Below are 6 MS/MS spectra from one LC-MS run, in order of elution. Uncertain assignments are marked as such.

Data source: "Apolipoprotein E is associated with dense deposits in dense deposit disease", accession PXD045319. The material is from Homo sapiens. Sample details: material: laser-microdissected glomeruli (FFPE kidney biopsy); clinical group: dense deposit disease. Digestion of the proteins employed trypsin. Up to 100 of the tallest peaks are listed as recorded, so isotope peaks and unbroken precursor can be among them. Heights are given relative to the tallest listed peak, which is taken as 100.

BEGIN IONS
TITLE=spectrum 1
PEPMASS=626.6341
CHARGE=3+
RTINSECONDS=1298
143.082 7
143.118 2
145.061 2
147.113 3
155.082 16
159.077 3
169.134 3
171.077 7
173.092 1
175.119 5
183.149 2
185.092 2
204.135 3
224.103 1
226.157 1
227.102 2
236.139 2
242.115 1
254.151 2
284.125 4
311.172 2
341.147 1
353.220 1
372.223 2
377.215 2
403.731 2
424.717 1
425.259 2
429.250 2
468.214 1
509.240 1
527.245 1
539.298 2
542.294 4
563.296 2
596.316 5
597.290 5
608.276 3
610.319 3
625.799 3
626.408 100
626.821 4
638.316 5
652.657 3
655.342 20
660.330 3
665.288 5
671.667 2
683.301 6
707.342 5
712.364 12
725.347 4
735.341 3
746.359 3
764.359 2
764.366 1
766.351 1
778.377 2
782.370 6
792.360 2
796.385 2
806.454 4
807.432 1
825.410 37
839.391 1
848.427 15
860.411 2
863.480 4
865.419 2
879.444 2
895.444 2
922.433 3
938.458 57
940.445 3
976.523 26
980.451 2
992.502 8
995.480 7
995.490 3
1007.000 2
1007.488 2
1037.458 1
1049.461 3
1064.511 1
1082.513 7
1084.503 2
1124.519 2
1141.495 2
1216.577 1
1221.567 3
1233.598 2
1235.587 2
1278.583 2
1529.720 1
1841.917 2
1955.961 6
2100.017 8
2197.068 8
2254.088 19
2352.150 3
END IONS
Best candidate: TGPP[Oxidation]GP[Oxidation]SGISGP[Oxidation]P[Oxidation]GP[Oxidation]P[Oxidation]GPAGK, probability 0.45; or TGP[Oxidation]P[Oxidation]GPSGISGP[Oxidation]P[Oxidation]GP[Oxidation]P[Oxidation]GPAGK, probability 0.25; or other, probability 0.30
Fragment matches (first sequence):
ion	m/z
internal-P[Oxidation]G-CO	143.08
internal-SG	145.06
y1	147.11
internal-GP	155.08
b2	159.08
internal-P[Oxidation]G	171.08
y2	204.14
internal-P[Oxidation]P[Oxidation]	227.10
internal-P[Oxidation]GP[Oxidation]	284.13
internal-GP[Oxidation]P[Oxidation]G	341.15
y4	372.22
y5	429.25
y6	542.29
y7-NH3	638.32
y7	655.34
b8-H2O	665.29
b8	683.30
y8	712.36
y17-H2O^2	746.36
b9-H2O	778.38
b9	796.39
y9	825.41
y19^2	860.41
b11-H2O	922.43
y10	938.46
b11	940.45
y11	995.48
y12-H2O	1064.51
y12	1082.51
y14-NH3	1235.59

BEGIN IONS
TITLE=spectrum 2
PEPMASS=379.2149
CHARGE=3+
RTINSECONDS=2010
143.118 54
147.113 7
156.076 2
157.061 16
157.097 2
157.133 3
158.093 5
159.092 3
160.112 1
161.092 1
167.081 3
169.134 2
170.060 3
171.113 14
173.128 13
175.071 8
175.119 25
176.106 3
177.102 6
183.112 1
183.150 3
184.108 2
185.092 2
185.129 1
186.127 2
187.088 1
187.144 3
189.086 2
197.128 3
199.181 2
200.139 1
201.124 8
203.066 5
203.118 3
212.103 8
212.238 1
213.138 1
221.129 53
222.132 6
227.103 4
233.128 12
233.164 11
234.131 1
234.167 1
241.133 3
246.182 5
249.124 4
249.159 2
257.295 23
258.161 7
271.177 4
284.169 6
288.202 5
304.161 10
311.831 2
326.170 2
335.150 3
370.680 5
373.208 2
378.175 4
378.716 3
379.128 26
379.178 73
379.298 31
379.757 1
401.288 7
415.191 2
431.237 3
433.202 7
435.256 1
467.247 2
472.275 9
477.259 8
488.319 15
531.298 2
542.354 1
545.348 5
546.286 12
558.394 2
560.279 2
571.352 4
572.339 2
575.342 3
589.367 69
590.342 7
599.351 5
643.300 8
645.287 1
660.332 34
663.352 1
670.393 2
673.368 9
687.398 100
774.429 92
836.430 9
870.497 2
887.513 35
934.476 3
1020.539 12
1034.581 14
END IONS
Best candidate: TFISPIK[Methyl]C[Carbamidomethyl]R, probability 0.90
Fragment matches:
ion	m/z
internal-SP-CO	157.10
y1-NH3	158.09
internal-SP-H2O	167.08
internal-IS-CO	173.13
y1	175.12
internal-IS-H2O	183.11
internal-SP	185.09
internal-IS	201.12
a2	221.13
a2 13C	222.13
b2	249.12
y2	335.15
p-H2O^3	373.21
y7-H2O^2	435.26
y3	477.26
b5	546.29
y4	590.34
y5	687.40
y6	774.43
y7	887.51
y8	1034.58

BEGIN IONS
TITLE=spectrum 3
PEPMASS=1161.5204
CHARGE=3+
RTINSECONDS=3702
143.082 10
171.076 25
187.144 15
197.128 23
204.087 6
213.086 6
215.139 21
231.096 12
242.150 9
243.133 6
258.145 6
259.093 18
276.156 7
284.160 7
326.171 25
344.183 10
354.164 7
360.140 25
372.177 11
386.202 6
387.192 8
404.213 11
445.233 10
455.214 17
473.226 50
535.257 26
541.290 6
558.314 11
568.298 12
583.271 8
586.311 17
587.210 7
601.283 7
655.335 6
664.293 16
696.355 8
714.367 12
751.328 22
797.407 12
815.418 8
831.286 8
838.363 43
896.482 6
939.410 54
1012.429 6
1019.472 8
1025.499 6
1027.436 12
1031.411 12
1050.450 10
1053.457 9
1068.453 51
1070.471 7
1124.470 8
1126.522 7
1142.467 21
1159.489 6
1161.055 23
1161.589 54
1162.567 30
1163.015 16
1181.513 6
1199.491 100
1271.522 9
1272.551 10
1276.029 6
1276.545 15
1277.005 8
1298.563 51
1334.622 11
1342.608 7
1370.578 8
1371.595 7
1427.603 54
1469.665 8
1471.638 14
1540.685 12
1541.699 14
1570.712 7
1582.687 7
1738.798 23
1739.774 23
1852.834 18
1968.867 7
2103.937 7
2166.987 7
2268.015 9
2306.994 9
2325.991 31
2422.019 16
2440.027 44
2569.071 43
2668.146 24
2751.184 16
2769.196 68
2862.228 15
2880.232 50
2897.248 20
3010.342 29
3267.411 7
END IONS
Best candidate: LTEELQTVENGYHDN[Deamidated]PTLEVMETSSEMQEK, probability 0.70; or LTEELQTVEN[Deamidated]GYHDNPTLEVMETSSEMQEK, probability 0.15; or other, probability 0.15
Fragment matches (first sequence):
ion	m/z
a2	187.14
b2-H2O	197.13
internal-N[Deamidated]P	213.09
b2	215.14
internal-TE	231.10
internal-LQ	242.15
internal-EL	243.13
y2-H2O	258.15
internal-EE	259.09
y2	276.16
b3-H2O	326.17
b3	344.18
internal-EEL-H2O	354.16
internal-TEE	360.14
internal-EEL	372.18
y3-H2O	386.20
y3-NH3	387.19
y3	404.21
a4	445.23
b4-H2O	455.21
b4	473.23
y4	535.26
a5	558.31
b5-H2O	568.30
b5	586.31
y5	664.29
b6-H2O	696.36
b6	714.37
y6	751.33
b7-H2O	797.41
b7	815.42
y7	838.36
b8-H2O	896.48
y8	939.41
b18-H2O^2	1019.47
y9-H2O	1050.45
y18^2	1053.46
y9	1068.45
y10	1199.49
y22-H2O^2	1276.03
y22-NH3^2	1276.55
y11	1298.56
y12	1427.60
y13	1540.69
y13 13C	1541.70
y15	1738.80
y17	1968.87
b19-H2O	2166.99
y20	2325.99
y21-H2O	2422.02
y21	2440.03
y22	2569.07
y23	2668.15
y24-H2O	2751.18
y24	2769.20
y25-NH3	2880.23
y25	2897.25
y26	3010.34

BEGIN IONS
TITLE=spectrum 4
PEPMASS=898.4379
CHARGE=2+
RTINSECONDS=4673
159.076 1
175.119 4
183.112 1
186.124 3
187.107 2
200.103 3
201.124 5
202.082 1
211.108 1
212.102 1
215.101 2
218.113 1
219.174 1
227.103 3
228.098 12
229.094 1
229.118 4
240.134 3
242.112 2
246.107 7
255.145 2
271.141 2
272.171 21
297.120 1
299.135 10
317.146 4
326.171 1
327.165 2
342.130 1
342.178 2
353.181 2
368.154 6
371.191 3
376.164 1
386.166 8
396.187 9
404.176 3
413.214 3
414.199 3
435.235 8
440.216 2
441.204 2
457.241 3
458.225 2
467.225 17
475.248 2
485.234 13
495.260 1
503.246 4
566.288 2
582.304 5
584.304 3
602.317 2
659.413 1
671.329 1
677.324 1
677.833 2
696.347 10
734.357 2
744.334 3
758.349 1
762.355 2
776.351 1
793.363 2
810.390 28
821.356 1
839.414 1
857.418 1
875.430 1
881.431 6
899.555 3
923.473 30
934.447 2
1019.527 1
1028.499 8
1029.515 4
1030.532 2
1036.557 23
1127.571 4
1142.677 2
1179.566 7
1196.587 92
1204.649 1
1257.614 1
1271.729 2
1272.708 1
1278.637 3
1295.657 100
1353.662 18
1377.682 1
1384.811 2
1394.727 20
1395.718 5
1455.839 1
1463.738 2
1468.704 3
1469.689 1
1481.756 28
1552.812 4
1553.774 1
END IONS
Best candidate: EVVDPEVFFNATGCLR, probability 0.90
Fragment matches:
ion	m/z
y1	175.12
a2	201.12
b2-H2O	211.11
b2	229.12
y7	734.36
y8	881.43
y9	1028.50
y10	1127.57
y12	1353.66

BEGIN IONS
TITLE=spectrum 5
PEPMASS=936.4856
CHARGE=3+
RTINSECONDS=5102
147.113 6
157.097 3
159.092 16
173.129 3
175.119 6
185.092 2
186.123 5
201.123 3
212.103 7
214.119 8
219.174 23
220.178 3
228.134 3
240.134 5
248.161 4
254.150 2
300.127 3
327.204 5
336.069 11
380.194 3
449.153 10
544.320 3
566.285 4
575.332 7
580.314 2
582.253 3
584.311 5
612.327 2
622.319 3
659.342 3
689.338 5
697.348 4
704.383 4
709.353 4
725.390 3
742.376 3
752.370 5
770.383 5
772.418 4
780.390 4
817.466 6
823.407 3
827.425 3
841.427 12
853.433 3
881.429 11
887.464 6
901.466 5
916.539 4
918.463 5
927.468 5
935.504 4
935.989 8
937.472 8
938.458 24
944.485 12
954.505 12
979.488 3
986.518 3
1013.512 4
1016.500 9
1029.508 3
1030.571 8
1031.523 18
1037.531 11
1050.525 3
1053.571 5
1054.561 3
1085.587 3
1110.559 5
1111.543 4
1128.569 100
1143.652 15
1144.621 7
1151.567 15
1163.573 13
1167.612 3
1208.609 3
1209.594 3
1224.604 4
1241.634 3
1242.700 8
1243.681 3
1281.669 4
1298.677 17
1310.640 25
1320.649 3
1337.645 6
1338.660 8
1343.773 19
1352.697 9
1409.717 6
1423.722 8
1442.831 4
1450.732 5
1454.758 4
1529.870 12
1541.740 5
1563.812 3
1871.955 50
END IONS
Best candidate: VGEQGLWALVNNAGVGLPSGPNEWLTK picked at isotope +1, probability 0.95
Fragment matches:
ion	m/z
y1	147.11
b2	157.10
imm W	159.09
internal-GVG	214.12
internal-AGV	228.13
y2	248.16
internal-LVN	327.20
internal-PSGPNE	582.25
b6	584.31
y11-H2O^2	612.33
y5-NH3	659.34
b7-H2O	752.37
b7	770.38
b8-H2O	823.41
b8	841.43
y7	887.46
y18-NH3^2	918.46
y8-NH3	927.47
y8	944.49
b9	954.51
y9-H2O	1013.51
y9	1031.52
b10	1053.57
y10-H2O	1110.56
y10-NH3	1111.54
y10	1128.57
b11	1167.61
b12	1281.67
y12	1298.68
b13	1352.70
b14	1409.72
y14	1454.76

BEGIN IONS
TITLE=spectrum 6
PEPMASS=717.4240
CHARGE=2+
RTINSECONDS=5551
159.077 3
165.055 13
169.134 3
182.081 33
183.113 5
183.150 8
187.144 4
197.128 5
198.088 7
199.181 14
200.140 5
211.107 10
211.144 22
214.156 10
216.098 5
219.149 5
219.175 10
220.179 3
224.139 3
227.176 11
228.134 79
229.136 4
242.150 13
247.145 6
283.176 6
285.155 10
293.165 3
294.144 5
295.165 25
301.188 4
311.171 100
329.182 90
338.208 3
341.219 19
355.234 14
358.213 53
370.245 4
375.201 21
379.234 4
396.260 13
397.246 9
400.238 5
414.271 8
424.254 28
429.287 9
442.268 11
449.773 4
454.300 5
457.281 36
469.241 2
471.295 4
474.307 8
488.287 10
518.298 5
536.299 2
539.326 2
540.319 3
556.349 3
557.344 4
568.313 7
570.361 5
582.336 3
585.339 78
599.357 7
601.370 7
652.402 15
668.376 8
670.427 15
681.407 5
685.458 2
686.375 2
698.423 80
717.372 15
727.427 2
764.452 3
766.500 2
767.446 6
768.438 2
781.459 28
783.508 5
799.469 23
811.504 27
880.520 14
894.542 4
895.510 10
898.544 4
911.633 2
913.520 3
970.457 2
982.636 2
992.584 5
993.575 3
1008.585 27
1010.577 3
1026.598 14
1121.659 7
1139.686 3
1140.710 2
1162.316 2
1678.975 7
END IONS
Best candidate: LNTIPLFVQLLY, probability 0.99
Fragment matches:
ion	m/z
y1	182.08
internal-IP-CO	183.15
internal-NT-H2O	198.09
internal-LL-CO	199.18
a2	200.14
b2-NH3	211.11
internal-IP	211.14
internal-QL-CO	214.16
internal-NT	216.10
internal-FV-CO	219.15
internal-LL	227.18
b2	228.13
b2 13C	229.14
internal-QL	242.15
internal-FV	247.15
y2	295.17
a3	301.19
b3-H2O	311.17
b3	329.18
internal-VQL	341.22
internal-QLL	355.23
internal-PLF	358.21
internal-FVQ	375.20
a4	414.27
b4-H2O	424.25
b4	442.27
internal-VQLL	454.30
internal-PLFV	457.28
internal-IPLF	471.30
internal-LFVQ	488.29
y4-H2O	518.30
y4	536.30
b5	539.33
internal-PLFVQ	585.34
b6	652.40
internal-PLFVQL	698.42
b7-H2O	781.46
b7	799.47
b8-H2O	880.52
b8	898.54
y8	992.58
b9-H2O	1008.59
b9	1026.60
b10-H2O	1121.66
b10	1139.69